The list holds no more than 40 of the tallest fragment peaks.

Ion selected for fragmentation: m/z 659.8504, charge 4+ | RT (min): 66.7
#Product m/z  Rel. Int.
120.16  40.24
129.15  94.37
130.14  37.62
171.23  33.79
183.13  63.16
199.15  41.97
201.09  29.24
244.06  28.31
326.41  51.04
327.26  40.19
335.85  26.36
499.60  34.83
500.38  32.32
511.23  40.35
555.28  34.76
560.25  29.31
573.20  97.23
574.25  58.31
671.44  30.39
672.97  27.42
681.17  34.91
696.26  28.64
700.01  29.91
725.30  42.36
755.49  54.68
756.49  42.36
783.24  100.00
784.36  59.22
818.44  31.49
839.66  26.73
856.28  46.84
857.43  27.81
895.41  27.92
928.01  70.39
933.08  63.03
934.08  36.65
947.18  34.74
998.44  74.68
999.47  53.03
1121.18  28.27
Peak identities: 335.85 is b6(2+), 555.28 is b5-18 or b10(2+), 573.20 is b5, 696.26 is b13-17(2+) or b13-18(2+), 783.24 is b7, 784.36 is b7 13C, 933.08 is b17(2+), 998.44 is y9, 999.47 is y9 13C
Likeliest peptide: NRSNTPIPLDGKDVMPEVNAVLEK (highly likely)
Mods: none
Molecular formula: C113H190N32O38S
Theoretical neutral mass: 2635.3640 Da
Mass error: +3.2 ppm
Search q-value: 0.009
Source protein: Glucose-6-phosphate isomerase (gpi.S, Q6GP33)
Position in protein: 104-127
Taxon: Xenopus laevis
Measured neutral mass: 2635.372 Da
Stretches of unproven order: N1-T5, P8-M15, P16-E17, V18-K24

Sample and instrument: In terms of species, the sample is from Xenopus laevis. Sample conditions: material: egg extract; extract: biotinylated H3.3 N-terminal tail peptide pull-down, streptavidin beads. The protease used was trypsin. Measured on Orbitrap Fusion (HCD). Fragment m/z values are accurate only to about 0.5.